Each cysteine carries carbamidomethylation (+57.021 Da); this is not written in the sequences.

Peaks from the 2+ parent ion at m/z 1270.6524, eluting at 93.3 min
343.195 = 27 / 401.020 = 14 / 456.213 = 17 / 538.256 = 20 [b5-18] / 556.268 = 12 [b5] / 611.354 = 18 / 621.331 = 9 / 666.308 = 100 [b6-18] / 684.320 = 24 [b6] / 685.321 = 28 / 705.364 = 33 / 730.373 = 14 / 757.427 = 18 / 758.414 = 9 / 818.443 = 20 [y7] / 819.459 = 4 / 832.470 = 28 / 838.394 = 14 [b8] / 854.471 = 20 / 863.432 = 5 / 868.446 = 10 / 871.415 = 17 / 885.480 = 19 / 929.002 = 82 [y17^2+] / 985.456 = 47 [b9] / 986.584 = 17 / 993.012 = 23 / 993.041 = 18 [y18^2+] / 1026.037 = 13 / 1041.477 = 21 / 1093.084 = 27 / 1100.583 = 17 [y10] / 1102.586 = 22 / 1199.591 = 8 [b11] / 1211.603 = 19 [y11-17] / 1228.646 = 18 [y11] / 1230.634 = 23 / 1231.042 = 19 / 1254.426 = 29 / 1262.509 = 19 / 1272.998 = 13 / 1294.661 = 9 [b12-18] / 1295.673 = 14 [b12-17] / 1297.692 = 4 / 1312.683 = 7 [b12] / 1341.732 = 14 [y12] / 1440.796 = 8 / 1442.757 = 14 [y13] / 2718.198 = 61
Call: (-17.03)-QTELTQPGFLTLQPGQPLTLSCK, probability 90%
Elemental formula: C113H182N28O36S | Calculated mass: 2539.2992 Da | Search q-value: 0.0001 | Source protein: Immunoglobulin heavy variable 5-4 (A0A8C7NHG0) | Order taken from the database: Q1-T5, P7-G8, P14-Q16, P17-K23

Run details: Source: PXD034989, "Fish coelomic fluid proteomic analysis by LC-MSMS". Proteins were proteolysed with trypsin. Instrument = timsTOF Pro.